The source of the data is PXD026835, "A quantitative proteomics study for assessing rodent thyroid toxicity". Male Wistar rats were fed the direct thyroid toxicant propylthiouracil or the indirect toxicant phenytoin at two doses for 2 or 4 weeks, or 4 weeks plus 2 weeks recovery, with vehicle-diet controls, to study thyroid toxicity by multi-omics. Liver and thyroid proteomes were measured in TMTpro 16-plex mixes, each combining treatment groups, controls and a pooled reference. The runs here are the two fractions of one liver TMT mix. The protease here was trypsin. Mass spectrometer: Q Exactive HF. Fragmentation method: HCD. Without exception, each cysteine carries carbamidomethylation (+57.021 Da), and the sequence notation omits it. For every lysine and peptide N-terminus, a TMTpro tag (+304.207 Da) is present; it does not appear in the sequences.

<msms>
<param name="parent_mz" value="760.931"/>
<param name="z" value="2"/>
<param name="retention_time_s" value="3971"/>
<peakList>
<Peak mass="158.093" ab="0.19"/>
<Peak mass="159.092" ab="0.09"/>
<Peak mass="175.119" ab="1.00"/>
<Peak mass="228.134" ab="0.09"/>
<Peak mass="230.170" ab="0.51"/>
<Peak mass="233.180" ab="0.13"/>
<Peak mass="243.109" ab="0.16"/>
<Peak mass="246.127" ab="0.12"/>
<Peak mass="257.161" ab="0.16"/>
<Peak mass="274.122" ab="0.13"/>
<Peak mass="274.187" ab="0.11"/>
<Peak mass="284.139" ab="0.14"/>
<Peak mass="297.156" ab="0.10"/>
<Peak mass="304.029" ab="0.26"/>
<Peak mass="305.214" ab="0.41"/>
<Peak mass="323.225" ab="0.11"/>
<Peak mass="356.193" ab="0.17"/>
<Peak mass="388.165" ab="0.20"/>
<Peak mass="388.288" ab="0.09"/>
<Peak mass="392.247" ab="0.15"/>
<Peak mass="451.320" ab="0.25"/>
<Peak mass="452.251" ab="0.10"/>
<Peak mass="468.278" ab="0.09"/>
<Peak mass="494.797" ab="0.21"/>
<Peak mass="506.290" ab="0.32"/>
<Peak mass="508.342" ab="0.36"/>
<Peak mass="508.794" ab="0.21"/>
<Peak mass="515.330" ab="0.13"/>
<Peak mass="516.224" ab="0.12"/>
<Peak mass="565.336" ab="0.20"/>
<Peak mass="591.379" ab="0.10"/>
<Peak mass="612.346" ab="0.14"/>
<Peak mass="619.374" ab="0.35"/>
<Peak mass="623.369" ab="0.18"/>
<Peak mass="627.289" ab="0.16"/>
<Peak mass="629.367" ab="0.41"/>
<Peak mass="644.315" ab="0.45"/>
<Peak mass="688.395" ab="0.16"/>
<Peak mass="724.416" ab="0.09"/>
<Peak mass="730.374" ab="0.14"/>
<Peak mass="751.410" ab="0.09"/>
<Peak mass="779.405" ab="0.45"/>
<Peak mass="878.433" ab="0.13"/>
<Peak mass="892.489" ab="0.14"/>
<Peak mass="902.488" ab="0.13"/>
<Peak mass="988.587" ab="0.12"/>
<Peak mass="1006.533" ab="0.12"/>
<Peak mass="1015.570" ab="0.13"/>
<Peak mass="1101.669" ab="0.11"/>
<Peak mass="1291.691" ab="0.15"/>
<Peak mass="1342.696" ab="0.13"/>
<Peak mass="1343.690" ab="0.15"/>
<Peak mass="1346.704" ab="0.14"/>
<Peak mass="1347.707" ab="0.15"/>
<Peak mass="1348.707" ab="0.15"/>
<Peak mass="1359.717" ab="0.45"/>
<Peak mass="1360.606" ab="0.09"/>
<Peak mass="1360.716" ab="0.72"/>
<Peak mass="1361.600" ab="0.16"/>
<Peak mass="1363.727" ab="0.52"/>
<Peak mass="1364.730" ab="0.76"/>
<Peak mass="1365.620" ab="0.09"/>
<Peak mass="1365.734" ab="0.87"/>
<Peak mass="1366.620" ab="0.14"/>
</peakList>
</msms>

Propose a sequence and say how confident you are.
SNLCINQIVR
Probability: 0.99

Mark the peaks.
y1: 175.12
b4: 779.41
cleaved tag: 305.21
b3: 619.37
b2: 506.29
NLC internal: 388.17
y1-17: 158.09
INQ internal: 356.19
y2-17: 257.16
b1: 392.25
b5: 892.49
y5-17: 612.35
y8: 1015.57
y4: 515.33
y7: 902.49
b6: 1006.53
CINQ internal: 516.22
y2: 274.19
a3: 591.38
a4: 751.41

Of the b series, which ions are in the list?
b1, b2, b3, b4, b5 and b6.

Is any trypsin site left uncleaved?
Zero.